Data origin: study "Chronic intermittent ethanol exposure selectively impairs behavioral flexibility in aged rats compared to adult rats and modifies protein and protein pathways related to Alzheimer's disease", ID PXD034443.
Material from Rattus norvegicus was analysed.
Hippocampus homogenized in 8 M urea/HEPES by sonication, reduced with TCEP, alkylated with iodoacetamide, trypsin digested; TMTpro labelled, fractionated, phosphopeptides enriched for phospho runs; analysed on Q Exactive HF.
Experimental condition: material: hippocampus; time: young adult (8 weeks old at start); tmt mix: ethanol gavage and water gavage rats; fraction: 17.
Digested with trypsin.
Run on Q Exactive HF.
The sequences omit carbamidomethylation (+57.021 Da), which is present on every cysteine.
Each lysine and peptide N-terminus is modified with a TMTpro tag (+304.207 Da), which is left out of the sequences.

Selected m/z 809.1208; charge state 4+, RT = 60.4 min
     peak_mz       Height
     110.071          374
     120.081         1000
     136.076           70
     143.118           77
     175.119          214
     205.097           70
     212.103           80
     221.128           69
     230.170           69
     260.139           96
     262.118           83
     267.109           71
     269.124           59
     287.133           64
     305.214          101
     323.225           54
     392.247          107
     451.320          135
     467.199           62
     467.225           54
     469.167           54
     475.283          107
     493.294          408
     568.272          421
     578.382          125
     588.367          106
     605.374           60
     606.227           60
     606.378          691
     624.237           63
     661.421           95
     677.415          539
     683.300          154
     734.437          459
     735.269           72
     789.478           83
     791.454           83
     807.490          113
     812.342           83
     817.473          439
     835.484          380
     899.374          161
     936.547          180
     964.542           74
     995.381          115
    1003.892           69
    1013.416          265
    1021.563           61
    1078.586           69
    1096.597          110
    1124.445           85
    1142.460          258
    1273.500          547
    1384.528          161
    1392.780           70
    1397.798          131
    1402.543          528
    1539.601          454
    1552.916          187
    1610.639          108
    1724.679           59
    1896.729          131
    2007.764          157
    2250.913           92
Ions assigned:
175.12 → y1
467.23 → y3
568.27 → y4
683.30 → y5
812.34 → y6
899.37 → y7
1013.42 → y8
1142.46 → y9
1273.50 → y10
1402.54 → y11
1539.60 → y12
1610.64 → y13
1724.68 → y14
1896.73 → y16
392.25 → b1
493.29 → b2
606.38 → b3
677.42 → b4
734.44 → b5
835.48 → b6
1096.60 → b9
287.13 → y2-NH3
1124.45 → y9-H2O
1384.53 → y11-H2O
2007.76 → y17-NH3
1003.89 → y17-H2O++
475.28 → b2-H2O
588.37 → b3-H2O
817.47 → b6-H2O
964.54 → b7-H2O
1021.56 → b8-H2O
1078.59 → b9-H2O
578.38 → a3
807.49 → a6
205.10 → int. FG
262.12 → int. FGG
267.11 → int. HE
110.07 → imm. H
120.08 → imm. F
136.08 → imm. Y
305.21 → intact tag
Candidate: STLAGTFGGLQGDNAHEMENSEDTYER
Est. probability: 99%
Chemical formula: C128[13C]7H206N36[15N]2O52S | Share of listed intensity explained: 82% | Bonds covered: 21 of 26 | From protein: GTP-binding protein REM 2 (Rem2, Q9WTY2) | Location: 129-155 | Measured neutral mass: 3232.454 Da | Residues the ladder does not order: F7-G9, L10-Q11, G12-D13, Y25-E26